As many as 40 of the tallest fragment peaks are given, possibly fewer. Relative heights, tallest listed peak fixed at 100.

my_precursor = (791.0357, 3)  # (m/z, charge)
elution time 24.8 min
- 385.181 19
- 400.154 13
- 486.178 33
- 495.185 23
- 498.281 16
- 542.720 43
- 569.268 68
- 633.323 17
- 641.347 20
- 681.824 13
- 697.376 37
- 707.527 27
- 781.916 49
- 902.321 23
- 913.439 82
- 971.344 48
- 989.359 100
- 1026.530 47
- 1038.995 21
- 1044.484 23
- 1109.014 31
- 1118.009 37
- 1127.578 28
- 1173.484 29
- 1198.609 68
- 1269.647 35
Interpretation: HFDGSEDNSLAATLSEKPSQTH - firm
Modified residues: none
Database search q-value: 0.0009
From protein: Trifunctional UDP-glucose 4,6-dehydratase/UDP-4-keto-6-deoxy-D-glucose 3,5-epimerase/UDP-4-keto-L-rhamnose-reductase RHM1 (RHM1, Q9SYM5)
Organism: Arabidopsis thaliana
Precursor neutral mass: 2370.085 Da
Specificity: one end was not made by the enzyme
Stretches of unproven order: H1-N8, S15-K17, P18-S19, Q20-H22
Assignments: y3 (385.181); y5 (569.268); y8 (913.439); y9 (1026.530); y10 (1127.578); y11 (1198.609); y12 (1269.647); b8 (902.321); b9 (989.359); b9²⁺ (495.185); b11 (1173.484); y21-NH3²⁺ (1109.014); b9-H2O (971.344); b9-H2O²⁺ (486.178); b10-H2O²⁺ (542.720)

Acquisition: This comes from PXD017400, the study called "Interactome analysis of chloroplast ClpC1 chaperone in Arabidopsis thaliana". The sample derives from Arabidopsis thaliana. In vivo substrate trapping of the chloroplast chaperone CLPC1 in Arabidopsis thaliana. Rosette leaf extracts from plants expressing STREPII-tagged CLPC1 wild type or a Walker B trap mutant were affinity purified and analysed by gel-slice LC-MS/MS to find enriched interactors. Sample conditions: material: rosette leaf, StrepTactin affinity eluate. Digestion of the proteins employed trypsin. Analysis was carried out on Q Exactive.